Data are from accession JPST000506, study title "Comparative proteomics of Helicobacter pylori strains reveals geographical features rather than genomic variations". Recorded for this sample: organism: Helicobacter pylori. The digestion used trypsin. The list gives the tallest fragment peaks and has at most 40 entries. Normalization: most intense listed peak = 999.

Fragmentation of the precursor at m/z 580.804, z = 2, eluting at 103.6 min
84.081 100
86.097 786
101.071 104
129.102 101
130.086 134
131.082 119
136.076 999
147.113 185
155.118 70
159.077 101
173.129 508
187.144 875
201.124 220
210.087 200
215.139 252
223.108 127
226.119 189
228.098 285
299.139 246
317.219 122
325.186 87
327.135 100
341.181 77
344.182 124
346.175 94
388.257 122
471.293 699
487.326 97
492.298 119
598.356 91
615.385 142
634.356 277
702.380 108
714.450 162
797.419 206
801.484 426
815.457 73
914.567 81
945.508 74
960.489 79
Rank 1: LSYYYPQVK, 0.99
PTMs: none; Share of listed intensity explained: 57%; Backbone bonds with an ion: 5 of 8; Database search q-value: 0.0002; Precursor neutral mass: 1159.593 Da
Peaks accounted for: 136.076 is Y immonium, 86.097 is L/I immonium, 471.293 is y4, 173.129 is a2, 634.356 is y5, 299.139 is int(YY-CO), 201.124 is b2, 797.419 is y6, 226.119 is int(PQ), 147.113 is y1, 130.086 is y1-NH3, 101.071 is Q immonium, 129.102 is y1-H2O, 84.081 is K-NH3 immonium, 327.135 is int(YY), 346.175 is b3-H2O, 325.186 is int(PQV), 960.489 is y7
Looks chimeric with: ASSLSVQVAGLK (2+), giving 159.077 is b2, 317.219 is y3, 388.257 is y4, 487.326 is y5, 615.385 is y6, 714.450 is y7, 801.484 is y8, 914.567 is y9